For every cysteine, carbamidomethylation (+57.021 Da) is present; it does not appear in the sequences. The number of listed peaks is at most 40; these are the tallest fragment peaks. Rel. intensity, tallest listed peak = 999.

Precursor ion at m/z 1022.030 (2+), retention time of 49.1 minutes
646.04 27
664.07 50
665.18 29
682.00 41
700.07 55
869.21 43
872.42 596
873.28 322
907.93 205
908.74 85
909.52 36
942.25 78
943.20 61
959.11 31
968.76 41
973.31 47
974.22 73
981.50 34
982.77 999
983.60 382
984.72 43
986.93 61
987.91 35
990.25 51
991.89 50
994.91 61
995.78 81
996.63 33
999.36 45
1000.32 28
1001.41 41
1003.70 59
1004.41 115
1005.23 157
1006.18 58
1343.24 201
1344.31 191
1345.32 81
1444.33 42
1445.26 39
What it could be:
#1 EVAPTTTPLQETETVEVAK (medium)
Assigned peaks: 646.04 is y6, 682.00 is b7-18, 700.07 is b7, 872.42 is y16^2, 907.93 is y17^2, 1005.23 is y9, 1006.18 is y9 M+1, 1343.24 is y12, 1344.31 is y12 M+1

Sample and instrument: Digestion: trypsin. Tandem mass spectra were obtained by CID. Fragment tolerance: 0.5 m/z.